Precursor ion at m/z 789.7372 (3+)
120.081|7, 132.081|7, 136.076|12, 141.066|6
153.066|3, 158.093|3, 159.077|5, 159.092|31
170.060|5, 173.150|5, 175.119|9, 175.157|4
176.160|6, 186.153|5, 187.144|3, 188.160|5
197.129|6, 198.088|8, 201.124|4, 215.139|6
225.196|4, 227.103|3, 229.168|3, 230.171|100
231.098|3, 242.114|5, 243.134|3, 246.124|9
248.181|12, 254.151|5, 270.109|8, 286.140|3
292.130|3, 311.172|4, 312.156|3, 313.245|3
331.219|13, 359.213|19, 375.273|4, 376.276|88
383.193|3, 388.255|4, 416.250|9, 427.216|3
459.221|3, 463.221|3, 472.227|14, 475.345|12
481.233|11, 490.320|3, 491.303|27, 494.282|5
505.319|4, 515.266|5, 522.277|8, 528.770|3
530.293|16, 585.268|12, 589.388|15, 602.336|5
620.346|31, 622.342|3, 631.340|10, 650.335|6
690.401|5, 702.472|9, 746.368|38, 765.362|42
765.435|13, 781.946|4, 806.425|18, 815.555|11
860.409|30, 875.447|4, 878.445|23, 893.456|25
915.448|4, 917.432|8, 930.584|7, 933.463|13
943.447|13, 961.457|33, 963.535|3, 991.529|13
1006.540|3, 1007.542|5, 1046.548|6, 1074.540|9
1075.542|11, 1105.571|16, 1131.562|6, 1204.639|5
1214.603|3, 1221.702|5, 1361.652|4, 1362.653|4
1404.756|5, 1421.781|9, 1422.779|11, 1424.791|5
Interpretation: [TMT6plex]-WNTDNTLGTEISWEN[Deamidated]K[TMT6plex] (confidence 99%)
Elemental formula: C99[13C]8H161N23[15N]2O35; Intensity explained: 50%; Bonds covered: 14 of 15; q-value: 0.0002; Source protein: Non-selective voltage-gated ion channel VDAC3 (Vdac3, Q60931); Protein positions: 75-90; Precursor neutral mass: 2366.190 Da; Stretches of unproven order: T9-E10
Interpreted peaks: 230.171 = intact tag; 376.276 = y1; 746.368 = b4; 961.457 = b6; 620.346 = y3; 159.092 = W immonium; 860.409 = b5; 491.303 = y2; 893.456 = y5; 806.425 = y4; 530.293 = b2; 943.447 = b6-18; 933.463 = a6; 1075.542 = b7+i; 631.340 = b3; 416.250 = b1; 1074.540 = b7; 1131.562 = b8; 1046.548 = a7; 602.336 = y3-18; 1362.653 = b10+i; 1361.652 = b10; 388.255 = a1; 875.447 = y5-18; 1214.603 = b9-18; 1006.540 = y6

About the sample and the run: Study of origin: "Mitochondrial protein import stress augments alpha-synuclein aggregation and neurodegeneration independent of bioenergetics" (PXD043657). Origin (species): Mus musculus. The sample: material: spinal cord, Triton X-100 insoluble fraction; extract: 0.5% Triton X-100 insoluble fraction. The digestion used trypsin. The measurements were made on Orbitrap Fusion Lumos.